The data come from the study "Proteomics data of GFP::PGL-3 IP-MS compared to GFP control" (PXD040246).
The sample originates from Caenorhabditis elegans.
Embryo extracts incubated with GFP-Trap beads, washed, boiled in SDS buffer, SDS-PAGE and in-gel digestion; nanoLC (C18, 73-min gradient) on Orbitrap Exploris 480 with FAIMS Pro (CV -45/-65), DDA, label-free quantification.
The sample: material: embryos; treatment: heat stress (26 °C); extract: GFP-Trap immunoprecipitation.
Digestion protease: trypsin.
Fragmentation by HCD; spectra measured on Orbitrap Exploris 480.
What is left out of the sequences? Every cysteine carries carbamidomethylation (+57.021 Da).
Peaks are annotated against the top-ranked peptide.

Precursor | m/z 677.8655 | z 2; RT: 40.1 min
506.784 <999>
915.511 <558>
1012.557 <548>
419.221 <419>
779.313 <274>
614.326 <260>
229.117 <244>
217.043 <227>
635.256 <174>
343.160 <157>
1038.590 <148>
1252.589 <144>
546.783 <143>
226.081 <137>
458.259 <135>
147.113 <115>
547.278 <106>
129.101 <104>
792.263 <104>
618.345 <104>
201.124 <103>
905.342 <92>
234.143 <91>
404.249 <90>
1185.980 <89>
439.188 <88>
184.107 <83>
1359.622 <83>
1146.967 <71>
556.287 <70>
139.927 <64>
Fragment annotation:
mz,ion
129.101,y1-H2O
147.113,y1
201.124,a2
229.117,b2
234.143,y2
343.160,b3
404.249,y4
458.259,y9(2+)
506.784,y10(2+)
618.345,y6
915.511,y9
1012.557,y10
Candidate: IDNPPSLVDGLSK
Assignment confidence: confident
Mods: none; Molecular formula: C59H99N15O21; Calculated monoisotopic mass: 1353.7140 Da; Source protein: Cyclin L homolog cyl-1 (cyl-1, G5EBX3)